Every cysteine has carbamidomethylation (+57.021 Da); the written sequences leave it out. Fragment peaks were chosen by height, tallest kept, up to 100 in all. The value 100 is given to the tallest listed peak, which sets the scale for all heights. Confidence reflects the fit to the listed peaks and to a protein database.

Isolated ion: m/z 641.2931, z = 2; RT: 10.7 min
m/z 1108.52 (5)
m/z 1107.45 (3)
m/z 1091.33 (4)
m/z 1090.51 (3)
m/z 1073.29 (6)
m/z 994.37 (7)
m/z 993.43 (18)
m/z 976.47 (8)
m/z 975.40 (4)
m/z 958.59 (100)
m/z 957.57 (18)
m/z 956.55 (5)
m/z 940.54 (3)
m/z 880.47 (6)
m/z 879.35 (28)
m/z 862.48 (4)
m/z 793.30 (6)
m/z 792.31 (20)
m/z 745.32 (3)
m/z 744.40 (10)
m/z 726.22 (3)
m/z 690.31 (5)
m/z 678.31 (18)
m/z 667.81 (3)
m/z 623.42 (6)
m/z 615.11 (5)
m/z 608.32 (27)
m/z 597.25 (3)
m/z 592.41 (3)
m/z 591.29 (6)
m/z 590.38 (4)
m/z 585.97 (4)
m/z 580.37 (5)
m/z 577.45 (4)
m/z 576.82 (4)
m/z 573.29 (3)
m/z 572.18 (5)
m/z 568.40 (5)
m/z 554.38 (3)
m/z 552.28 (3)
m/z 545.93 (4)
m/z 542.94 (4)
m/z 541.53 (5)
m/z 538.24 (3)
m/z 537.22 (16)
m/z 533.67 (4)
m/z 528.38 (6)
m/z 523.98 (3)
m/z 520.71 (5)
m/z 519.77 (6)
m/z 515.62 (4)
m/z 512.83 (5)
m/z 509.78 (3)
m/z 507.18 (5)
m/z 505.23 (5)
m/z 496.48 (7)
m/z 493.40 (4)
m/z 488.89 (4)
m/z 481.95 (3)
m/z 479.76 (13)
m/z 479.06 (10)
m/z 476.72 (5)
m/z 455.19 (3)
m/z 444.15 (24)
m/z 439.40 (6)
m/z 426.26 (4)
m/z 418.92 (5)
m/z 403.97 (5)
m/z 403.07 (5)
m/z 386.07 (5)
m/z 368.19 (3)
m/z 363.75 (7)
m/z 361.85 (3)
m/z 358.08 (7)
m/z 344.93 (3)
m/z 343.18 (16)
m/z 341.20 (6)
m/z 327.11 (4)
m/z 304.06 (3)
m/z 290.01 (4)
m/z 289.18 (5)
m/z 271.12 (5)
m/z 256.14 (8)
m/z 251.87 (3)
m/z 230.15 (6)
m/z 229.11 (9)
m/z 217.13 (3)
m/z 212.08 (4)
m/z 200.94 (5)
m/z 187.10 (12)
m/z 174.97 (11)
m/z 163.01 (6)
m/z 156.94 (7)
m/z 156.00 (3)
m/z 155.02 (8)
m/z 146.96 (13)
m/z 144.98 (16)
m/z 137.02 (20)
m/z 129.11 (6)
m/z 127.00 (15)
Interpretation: SSNNSNSFTSTK[+8.0142]
How sure: secure
PTMs: a heavy SILAC label on K12
Chemical formula: C44[13C]6H80N14[15N]2O23
Calculated monoisotopic mass: 1280.5724 Da
Error: -0.6 ppm
Cleavages seen: 10 of 11
Organism: Saccharomyces cerevisiae
Fragment ions:
y1-H2O: 137.02
a2: 146.96
y1: 155.02
b2-H2O: 156.94
b2: 174.97
y2: 256.14
b3-H2O: 271.12
b3: 289.18
y3: 343.18
b4-NH3: 386.07
b4: 403.07
y4: 444.15
y5: 591.29
y6: 678.31
y7: 792.31
y7 iso1: 793.30
y8: 879.35
y8 iso1: 880.47
y9-H2O: 975.40
y9-NH3: 976.47
y9: 993.43
y9 iso1: 994.37
y10: 1107.45

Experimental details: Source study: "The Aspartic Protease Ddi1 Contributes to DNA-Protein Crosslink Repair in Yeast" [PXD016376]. This sample is of Saccharomyces cerevisiae origin. The sample: material: chromatin fraction. Proteolysis was carried out with trypsin. Fragmentation was carried out by HCD, with Orbitrap Fusion as the instrument. Fragments were measured at unit resolution, so match them within 0.5 m/z.